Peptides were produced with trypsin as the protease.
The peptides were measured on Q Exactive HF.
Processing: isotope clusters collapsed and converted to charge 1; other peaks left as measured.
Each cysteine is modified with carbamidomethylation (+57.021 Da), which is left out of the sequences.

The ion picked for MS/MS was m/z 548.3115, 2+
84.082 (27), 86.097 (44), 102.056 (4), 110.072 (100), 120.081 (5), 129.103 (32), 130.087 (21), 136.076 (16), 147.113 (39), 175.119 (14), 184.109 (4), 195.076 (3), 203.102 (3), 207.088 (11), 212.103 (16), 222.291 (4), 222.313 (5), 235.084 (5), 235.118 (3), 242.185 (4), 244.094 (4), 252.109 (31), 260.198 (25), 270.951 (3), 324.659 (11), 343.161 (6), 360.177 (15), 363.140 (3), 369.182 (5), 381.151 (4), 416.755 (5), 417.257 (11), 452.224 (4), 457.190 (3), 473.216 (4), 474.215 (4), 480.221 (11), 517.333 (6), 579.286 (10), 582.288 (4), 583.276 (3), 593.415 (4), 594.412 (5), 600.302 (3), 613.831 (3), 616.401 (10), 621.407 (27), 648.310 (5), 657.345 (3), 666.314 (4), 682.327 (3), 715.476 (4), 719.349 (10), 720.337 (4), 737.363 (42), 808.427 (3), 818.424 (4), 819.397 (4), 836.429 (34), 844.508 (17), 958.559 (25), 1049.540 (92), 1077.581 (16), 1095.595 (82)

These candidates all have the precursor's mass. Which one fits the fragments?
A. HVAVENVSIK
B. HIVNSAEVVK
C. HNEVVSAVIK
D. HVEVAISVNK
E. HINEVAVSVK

Best fit: C
Number of matched b and y ions: 4 for A, 2 for B, 15 for C, 2 for D and 2 for E.

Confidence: near certain, 99%
Peaks accounted for: imm. H 110.072 | imm. L/I 86.097 | b7 737.363 | y1 147.113 | b8 836.429 | y1-H2O 129.103 | b2 252.109 | imm. K-NH3 84.082 | y2 260.198 | y9 958.559 | y1-NH3 130.087 | y8 844.508 | b7-H2O(2+) 360.177 | b4 480.221 | b6-H2O(2+) 324.659 | b7-H2O 719.349 | y6 616.401 | b5 579.286 | internal NEV 343.161 | y5 517.333 | b2-NH3 235.084 | b7(2+) 369.182 | b6-H2O 648.310 | y2-H2O 242.185 | y7 715.476 | a4 452.224 | b7-NH3 720.337 | b3 381.151 | b8-NH3 819.397 | b8-H2O 818.424 | b6 666.314 | internal NE 244.094 | imm. E 102.056 | a8 808.427 | b3-H2O 363.140